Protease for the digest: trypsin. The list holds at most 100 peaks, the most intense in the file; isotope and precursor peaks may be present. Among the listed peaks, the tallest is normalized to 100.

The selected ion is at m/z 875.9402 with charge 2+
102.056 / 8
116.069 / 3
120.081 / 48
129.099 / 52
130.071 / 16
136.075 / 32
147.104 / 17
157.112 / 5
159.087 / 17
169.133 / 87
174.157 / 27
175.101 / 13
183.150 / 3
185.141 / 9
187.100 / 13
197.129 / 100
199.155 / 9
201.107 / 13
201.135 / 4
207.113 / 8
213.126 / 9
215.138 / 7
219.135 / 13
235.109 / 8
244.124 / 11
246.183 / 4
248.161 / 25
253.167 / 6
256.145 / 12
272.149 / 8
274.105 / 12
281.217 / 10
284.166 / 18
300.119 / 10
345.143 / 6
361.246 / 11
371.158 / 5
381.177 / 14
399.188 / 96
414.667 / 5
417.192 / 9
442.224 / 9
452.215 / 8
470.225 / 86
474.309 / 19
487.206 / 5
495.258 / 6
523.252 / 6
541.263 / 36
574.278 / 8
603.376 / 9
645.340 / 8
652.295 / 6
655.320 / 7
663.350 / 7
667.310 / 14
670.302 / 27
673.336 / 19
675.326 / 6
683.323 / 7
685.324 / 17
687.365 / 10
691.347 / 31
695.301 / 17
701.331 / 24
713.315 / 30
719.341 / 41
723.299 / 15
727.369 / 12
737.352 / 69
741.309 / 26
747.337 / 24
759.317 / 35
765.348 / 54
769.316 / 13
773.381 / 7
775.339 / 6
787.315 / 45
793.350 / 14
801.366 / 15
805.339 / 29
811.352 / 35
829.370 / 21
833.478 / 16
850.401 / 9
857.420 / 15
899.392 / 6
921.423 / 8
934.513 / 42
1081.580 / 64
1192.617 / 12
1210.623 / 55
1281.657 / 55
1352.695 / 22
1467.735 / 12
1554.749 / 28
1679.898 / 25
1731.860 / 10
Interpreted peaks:
immonium E 102.056
immonium F 120.081
a(2) 169.133
b(2) 197.129
int(IT) 215.138
y(2) 248.161
int(ASD) 274.105
b(3) 284.166
int(ASDA) 345.143
y(3) 361.246
b(4)-H2O 381.177
b(4) 399.188
b(5)-H2O 452.215
b(5) 470.225
b(6)-H2O 523.252
b(6) 541.263
y(5) 603.376
b(7)-H2O 652.295
b(7) 670.302
y(8) 934.513
y(9) 1081.580
y(10)-H2O 1192.617
y(10) 1210.623
y(11) 1281.657
y(12) 1352.695
y(13) 1467.735
y(14) 1554.749
Peptide: (+26.02)-VASDAAEFTETELITK
Probability correct: 0.85
Not ruled out: none in contention
Theoretical neutral mass: 1749.8673 Da
Precursor error: -0.8 ppm
Bonds covered: 10 of 15
Observed mass: 1749.866 Da
Order not shown by the fragments: V1-A2, T9-T11, E12-L13, T15-K16